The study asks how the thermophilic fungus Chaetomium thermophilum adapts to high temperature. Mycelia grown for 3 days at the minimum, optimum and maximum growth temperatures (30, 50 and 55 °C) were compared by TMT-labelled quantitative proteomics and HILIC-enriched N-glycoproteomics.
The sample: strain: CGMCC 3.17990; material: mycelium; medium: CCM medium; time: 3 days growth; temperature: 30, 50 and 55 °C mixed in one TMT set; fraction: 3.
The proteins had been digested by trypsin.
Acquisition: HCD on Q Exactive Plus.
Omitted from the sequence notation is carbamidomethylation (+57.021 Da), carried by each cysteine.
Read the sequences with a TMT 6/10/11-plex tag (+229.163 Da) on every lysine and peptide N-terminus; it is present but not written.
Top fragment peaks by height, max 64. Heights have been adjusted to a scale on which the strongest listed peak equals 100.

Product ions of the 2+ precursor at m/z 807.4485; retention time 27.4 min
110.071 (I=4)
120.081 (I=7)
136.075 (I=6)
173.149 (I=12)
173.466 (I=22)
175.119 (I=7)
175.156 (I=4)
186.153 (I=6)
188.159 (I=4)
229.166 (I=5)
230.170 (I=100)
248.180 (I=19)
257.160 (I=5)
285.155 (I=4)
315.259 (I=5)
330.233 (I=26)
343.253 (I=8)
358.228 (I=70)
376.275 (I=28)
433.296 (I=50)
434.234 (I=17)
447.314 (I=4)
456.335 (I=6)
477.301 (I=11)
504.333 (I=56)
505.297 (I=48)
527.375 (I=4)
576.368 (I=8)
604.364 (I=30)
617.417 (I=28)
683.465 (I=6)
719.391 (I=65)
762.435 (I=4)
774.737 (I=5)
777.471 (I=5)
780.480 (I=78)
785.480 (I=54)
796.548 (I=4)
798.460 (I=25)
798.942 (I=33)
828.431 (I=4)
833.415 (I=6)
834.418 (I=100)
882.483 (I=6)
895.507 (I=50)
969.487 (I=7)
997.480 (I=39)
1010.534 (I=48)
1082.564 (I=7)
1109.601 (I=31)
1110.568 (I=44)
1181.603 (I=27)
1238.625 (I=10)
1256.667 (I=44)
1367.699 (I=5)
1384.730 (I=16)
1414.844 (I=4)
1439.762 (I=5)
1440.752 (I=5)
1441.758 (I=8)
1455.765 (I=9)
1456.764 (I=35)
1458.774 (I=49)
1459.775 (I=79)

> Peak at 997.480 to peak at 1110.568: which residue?
The difference is 113.088, which corresponds to leucine or isoleucine (L/I), residue mass 113.084.

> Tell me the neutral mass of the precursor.
1612.882 Da, from (m/z − 1.00728) × 2.

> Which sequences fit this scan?
QFVDDYLAGK
Match confidence: near certain, 99%

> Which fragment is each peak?
y1 at 376.275 | y2 at 433.296 | y3 at 504.333 | y4 at 617.417 | y5 at 780.480 | y6 at 895.507 | y7 at 1010.534 | y8 at 1109.601 | y9 at 1256.667 | b1 at 358.228 | b2 at 505.297 | b3 at 604.364 | b4 at 719.391 | b5 at 834.418 | b6 at 997.480 | b7 at 1110.568 | b8 at 1181.603 | b9 at 1238.625 | a1 at 330.233 | a2 at 477.301 | a3 at 576.368 | a6 at 969.487 | a7 at 1082.564 | parent-17(2+) at 798.942 | F immonium at 120.081 | Y immonium at 136.075 | whole tag at 230.170

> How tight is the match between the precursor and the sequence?
-2.6 ppm, based on a calculated m/z of 807.4506.